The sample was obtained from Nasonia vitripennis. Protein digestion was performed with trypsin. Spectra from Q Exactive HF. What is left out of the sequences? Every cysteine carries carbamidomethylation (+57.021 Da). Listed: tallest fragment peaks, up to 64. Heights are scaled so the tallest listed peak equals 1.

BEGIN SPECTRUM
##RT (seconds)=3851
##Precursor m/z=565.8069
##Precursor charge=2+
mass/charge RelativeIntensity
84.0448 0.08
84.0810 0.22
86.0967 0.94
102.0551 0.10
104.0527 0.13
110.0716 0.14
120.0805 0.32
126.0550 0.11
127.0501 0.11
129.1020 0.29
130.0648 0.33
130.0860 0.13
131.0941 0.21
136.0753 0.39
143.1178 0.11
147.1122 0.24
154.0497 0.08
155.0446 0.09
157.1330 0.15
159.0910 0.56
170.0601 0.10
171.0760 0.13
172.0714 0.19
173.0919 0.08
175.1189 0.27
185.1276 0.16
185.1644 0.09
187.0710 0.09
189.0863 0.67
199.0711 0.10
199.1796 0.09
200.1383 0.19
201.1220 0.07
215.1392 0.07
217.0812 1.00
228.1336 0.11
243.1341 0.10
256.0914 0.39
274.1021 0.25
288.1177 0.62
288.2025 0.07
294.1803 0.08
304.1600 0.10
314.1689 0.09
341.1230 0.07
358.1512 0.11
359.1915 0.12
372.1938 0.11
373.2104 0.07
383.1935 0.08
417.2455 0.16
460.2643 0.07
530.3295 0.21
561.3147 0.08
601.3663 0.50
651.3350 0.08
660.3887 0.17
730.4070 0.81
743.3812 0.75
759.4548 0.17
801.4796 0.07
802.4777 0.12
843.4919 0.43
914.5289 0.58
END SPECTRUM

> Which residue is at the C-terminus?
Arginine, symbol R.

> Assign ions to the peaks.
imm E-H2O = 84.04, imm L/I = 86.10, imm E = 102.06, AL-CO internal = 157.13, y1 = 175.12, AL internal = 185.13, a2 = 189.09, b2-H2O = 199.07, LE-CO internal = 215.14, b2 = 217.08, LE internal = 243.13, b3 = 288.12, y2 = 304.16, EAL internal = 314.17, b4-H2O = 383.19, y3 = 417.25, y4 = 530.33, y5 = 601.37, y6 = 730.41, y7 = 843.49, y8 = 914.53

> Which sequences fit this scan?
SEALEALIER
Reliability: 99%